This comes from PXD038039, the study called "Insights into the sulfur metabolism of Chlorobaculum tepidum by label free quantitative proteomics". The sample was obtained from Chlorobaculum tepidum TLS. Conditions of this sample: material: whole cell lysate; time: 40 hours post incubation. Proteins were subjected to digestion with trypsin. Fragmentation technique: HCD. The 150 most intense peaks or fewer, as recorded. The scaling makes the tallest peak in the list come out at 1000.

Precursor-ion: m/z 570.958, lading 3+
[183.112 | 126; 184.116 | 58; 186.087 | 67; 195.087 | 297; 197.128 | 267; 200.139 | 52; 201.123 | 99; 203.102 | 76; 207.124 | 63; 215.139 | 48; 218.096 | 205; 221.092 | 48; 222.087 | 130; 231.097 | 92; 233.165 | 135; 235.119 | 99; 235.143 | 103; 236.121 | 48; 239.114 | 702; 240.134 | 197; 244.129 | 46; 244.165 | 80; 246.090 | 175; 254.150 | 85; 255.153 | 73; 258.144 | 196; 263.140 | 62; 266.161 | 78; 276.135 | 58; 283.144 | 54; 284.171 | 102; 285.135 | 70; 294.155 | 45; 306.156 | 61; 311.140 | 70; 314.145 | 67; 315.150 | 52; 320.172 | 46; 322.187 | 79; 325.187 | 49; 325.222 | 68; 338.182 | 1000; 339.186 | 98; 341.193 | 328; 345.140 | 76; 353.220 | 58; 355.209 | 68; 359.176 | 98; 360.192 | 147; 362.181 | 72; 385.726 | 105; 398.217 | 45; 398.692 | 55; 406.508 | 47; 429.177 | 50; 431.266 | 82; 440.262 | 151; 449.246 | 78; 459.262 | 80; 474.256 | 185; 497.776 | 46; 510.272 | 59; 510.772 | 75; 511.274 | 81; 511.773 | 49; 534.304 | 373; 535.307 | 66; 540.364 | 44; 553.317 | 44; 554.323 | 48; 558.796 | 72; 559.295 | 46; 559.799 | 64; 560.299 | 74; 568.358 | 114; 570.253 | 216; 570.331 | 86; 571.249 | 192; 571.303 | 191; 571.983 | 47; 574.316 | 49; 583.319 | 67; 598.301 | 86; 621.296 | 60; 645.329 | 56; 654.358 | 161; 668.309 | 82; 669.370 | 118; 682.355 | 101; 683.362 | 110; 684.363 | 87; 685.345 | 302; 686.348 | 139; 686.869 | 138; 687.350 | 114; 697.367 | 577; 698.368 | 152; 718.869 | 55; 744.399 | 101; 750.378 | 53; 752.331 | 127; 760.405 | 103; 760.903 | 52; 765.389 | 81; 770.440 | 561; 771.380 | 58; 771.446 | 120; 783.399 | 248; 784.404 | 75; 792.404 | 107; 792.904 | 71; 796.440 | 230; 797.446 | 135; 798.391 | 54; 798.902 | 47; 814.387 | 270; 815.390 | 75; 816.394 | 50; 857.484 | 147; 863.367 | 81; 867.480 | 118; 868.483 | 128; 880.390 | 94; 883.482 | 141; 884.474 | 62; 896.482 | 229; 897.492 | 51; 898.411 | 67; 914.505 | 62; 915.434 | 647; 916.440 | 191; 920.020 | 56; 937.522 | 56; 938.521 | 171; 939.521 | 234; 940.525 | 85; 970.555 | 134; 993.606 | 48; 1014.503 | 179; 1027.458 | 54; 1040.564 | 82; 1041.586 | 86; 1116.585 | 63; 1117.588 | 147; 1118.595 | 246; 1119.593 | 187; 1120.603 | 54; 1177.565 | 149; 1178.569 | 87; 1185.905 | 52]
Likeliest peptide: THVPVYVTENMVGHK
Match confidence: 99%
Not ruled out: none close
Modified residues: none | Matched intensity: 37% | Bond coverage: 10 of 14 | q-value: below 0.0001 | Protein match: Small ribosomal subunit protein uS19 (rpsS, Q8KAH6) | Position in protein: 56-70 | Protein's organism: Chlorobaculum tepidum | Neutral mass: 1709.852 Da | Order taken from the database: T1-H2, P4-V5, N10-M11, H14-K15
Assignments: 239.114 b2, 266.161 y2-H2O, 284.171 y2, 294.155 int. VGH, 320.172 b3-H2O, 338.182 b3, 339.186 b3 iso1, 341.193 y3, 345.140 int. TEN, 360.192 int. PVY, 398.692 y7-H2O++, 440.262 y4, 449.246 b8++, 459.262 int. VPVY, 534.304 b5, 535.307 b5 iso1, 669.370 a6, 685.345 y6, 686.348 y6 iso1, 687.350 y6 iso2, 697.367 b6, 698.368 b6 iso1, 796.440 b7, 797.446 b7 iso1, 814.387 y7, 815.390 y7 iso1, 816.394 y7 iso2, 898.411 y8-NH3, 915.434 y8, 916.440 y8 iso1, 1014.503 y9, 1177.565 y10, 1178.569 y10 iso1